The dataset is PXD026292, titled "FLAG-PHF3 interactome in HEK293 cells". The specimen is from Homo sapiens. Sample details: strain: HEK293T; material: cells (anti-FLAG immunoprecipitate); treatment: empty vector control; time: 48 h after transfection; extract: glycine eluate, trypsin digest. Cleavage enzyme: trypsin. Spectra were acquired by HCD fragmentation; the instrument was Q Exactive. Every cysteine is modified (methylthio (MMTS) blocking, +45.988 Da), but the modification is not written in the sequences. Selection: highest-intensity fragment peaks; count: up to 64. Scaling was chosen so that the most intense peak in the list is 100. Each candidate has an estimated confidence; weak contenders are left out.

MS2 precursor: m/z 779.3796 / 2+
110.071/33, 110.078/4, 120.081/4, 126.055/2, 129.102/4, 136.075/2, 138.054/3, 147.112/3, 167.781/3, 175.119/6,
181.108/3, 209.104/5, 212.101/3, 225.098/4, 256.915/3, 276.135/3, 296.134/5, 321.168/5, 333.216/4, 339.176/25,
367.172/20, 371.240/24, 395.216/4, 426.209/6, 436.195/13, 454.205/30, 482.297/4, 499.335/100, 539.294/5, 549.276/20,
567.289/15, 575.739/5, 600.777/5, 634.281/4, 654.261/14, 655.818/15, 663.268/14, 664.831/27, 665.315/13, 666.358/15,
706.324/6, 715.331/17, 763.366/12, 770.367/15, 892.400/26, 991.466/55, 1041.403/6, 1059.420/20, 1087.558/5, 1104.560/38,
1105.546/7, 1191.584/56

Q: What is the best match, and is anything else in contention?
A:
1. ASAHSIVECDPVRK - 0.99

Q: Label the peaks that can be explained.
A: 110.071: H immonium, 129.102: y1-H2O, 147.112: y1, 181.108: int(AH-CO), 209.104: int(AH), 212.101: b3-H2O, 225.098: int(HS), 296.134: int(SAH), 339.176: a4, 367.172: b4, 426.209: a5, 436.195: b5-H2O, 454.205: b5, 499.335: y4, 539.294: a6, 549.276: b6-H2O, 567.289: b6, 655.818: y11-H2O++, 664.831: y11++, 666.358: b7, 706.324: b13++, 763.366: y6, 770.367: parent-H2O++, 892.400: y7, 991.466: y8, 1041.403: b10-H2O, 1059.420: b10, 1104.560: y9, 1191.584: y10

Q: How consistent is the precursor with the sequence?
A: The m/z should be 779.3792 in theory, so the error is +0.5 ppm.

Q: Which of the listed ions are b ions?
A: b4, b5, b6, b7, b10 and b13.